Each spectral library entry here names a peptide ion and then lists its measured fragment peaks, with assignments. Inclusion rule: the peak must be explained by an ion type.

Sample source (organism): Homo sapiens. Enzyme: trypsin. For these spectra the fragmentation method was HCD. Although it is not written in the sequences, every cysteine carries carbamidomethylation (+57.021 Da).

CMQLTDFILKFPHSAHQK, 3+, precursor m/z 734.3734
235.122 (0.11) <int. PH>; 242.150 (0.11) <int. QL>; 258.145 (0.11) <y2-NH3+>; 264.085 (0.69) <a2+>; 266.126 (0.09) <int. HQ>; 275.171 (0.11) <y2+>;
292.079 (0.10) <b2+>; 364.152 (0.16) <int. TDF>; 412.231 (0.22) <y3+>; 420.137 (0.55) <b3+>; 477.235 (0.14) <int. LTDF>; 570.303 (0.22) <y5+>;
804.413 (1.00) <y7+>; 951.489 (0.55) <y8+>; 1079.581 (0.34) <y9+>; 1192.657 (0.23) <y10+>
P(correct): 99%

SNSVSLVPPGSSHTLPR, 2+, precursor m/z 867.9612
110.072 (0.02) <immonium H>; 175.119 (0.04) <y1+>; 202.082 (0.03) <b2+>; 225.099 (0.12) <int. SH>; 271.104 (0.07) <b3-H2O+>; 272.172 (0.04) <y2+>;
289.115 (0.04) <b3+>; 294.120 (0.08) <int. SSH-H2O>; 312.130 (0.10) <int. SSH>; 370.173 (0.05) <b4-H2O+>; 475.216 (0.02) <b5+>; 476.254 (0.02) <y9++>;
524.781 (0.18) <y10++>; 570.289 (0.07) <b6-H2O+>; 588.301 (0.05) <b6+>; 669.360 (0.03) <b7-H2O+>; 670.340 (0.03) <b7-NH3+>; 951.502 (0.05) <y9+>;
1030.543 (0.03) <y10-H2O+>; 1031.534 (0.03) <y10-NH3+>; 1048.554 (1.00) <y10+>; 1147.622 (0.09) <y11+>; 1347.737 (0.05) <y13+>
P(correct): 99%